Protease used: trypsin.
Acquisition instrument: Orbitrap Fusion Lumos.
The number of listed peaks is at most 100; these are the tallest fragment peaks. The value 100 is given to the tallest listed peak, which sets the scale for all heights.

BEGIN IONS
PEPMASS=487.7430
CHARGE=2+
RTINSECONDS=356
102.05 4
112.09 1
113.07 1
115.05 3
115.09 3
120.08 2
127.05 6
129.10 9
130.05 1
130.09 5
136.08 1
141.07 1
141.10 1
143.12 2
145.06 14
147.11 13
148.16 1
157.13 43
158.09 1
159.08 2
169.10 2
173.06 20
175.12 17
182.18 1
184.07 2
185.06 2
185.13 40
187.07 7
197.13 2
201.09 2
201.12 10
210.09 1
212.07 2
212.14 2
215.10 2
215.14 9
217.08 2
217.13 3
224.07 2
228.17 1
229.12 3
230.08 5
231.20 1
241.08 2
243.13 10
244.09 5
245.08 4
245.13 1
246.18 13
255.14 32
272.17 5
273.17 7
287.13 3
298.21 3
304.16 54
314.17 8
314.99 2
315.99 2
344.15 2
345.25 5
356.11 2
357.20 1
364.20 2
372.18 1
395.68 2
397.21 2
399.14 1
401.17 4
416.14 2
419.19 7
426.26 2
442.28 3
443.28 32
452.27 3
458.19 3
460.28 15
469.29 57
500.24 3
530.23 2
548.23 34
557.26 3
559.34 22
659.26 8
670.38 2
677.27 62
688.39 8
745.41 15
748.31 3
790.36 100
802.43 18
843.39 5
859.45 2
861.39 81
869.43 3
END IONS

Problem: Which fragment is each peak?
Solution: y1 +R at 175.12, y2 +E at 304.16, y3 +D at 419.19, y4 +E at 548.23, y5 +E at 677.27, y6 +L at 790.36, y6^2 at 395.68, y7 +A at 861.39, b2 +IA at 185.13, b3 +L at 298.21, y1-17 at 158.09, y2-17 at 287.13, y5-18 at 659.26, y7-18 at 843.39, a2 at 157.13, internal-LE-28 at 215.14, internal-ED-28 at 217.08, internal-LE at 243.13, internal-ED at 245.08, internal-ALE at 314.17, imm(E) at 102.05, imm(R-17) at 112.09

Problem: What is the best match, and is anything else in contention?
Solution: IALEEDER, probability 99%

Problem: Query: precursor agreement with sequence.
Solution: Calc. m/z 487.7431, error -0.2 ppm.

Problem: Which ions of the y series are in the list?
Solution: y1, y2, y3, y4, y5, y6 and y7.

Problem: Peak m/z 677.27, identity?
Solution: m/z 677.27 represents y5, namely the last 5 residues (EEDER), charge 1+.